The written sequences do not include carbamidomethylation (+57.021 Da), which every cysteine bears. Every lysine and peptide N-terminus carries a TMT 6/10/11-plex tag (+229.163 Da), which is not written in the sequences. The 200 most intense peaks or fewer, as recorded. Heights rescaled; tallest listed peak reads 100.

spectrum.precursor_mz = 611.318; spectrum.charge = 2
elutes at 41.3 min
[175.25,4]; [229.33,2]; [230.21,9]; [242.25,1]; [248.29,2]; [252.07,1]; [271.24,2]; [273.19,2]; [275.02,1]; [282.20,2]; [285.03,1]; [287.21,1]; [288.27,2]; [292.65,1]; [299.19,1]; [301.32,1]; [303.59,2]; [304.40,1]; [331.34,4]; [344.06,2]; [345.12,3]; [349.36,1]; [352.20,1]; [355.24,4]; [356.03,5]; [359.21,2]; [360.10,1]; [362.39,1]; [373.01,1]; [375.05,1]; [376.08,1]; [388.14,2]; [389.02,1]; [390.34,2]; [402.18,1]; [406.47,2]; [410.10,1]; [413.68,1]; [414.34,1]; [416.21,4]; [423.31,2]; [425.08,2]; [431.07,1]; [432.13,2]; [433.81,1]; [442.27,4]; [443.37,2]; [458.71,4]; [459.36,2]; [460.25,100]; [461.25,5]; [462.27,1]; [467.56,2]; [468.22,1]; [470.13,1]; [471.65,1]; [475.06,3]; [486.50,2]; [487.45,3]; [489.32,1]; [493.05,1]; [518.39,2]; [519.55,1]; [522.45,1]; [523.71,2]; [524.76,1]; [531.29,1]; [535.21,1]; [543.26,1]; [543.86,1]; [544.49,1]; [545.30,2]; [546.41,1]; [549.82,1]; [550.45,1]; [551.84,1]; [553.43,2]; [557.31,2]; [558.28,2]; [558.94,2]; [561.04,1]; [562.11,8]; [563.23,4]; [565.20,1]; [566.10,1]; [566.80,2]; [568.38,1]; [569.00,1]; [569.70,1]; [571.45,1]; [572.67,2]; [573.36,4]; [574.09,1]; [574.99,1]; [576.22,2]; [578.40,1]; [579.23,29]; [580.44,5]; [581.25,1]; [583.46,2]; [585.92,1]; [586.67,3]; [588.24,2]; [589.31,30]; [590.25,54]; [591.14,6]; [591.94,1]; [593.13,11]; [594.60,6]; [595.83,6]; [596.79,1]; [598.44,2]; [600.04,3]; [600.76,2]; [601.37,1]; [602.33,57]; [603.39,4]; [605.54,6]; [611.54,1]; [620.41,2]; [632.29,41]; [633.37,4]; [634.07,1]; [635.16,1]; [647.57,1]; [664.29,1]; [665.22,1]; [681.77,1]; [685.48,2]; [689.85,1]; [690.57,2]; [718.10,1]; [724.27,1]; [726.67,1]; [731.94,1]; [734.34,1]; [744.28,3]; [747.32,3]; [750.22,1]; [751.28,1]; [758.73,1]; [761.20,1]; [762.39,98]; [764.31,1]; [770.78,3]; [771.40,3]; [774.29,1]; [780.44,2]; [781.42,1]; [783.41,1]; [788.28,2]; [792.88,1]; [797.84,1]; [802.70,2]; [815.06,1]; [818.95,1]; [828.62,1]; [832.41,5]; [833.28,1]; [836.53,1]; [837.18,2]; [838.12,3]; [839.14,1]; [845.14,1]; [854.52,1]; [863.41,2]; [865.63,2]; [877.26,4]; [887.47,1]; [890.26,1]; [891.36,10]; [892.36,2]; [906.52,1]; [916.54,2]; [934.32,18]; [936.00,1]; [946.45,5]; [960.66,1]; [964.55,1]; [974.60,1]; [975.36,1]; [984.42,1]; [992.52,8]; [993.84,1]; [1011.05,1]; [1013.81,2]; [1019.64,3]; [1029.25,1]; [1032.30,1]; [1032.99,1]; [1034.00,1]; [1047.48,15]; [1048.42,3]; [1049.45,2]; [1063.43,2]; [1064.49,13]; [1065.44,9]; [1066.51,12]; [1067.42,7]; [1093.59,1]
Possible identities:
- TGSDGDTAIR (0.99)
Explained intensity: 51%; Protein match: Tyrosine specific protein phosphatases domain-containing protein (PAPYR_5186, A0ABQ8UMI3); Position in protein: 114-123; Taxon: Paratrimastix pyriformis; Neutral mass: 1220.621 Da
Fragment assignments:
460.25: y4+
762.39: b6+
602.33: precursor-H2O++
590.25: b4+
632.29: y6+
934.32: b8+
1047.48: b9+
891.36: y9+
591.14: b4+ 13C
461.25: y4+ 13C
633.37: y6+ 13C
442.27: y4-H2O+
744.28: b6-H2O+
1048.42: b9+ 13C
747.32: y7+
558.28: y5-NH3+
359.21: y3+
557.31: y5-H2O+
271.24: y2-NH3+
892.36: y9+ 13C
360.10: y3+ 13C

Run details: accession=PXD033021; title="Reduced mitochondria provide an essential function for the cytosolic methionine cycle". Material from Paratrimastix pyriformis was analysed. Sample conditions: material: cells; tmt channels: differential centrifugation subcellular fractions (LOPIT). The digestion used trypsin. For these measurements the instrument was Orbitrap Fusion and fragmentation was done by CID. MS2 resolution: low (0.5 m/z tolerance).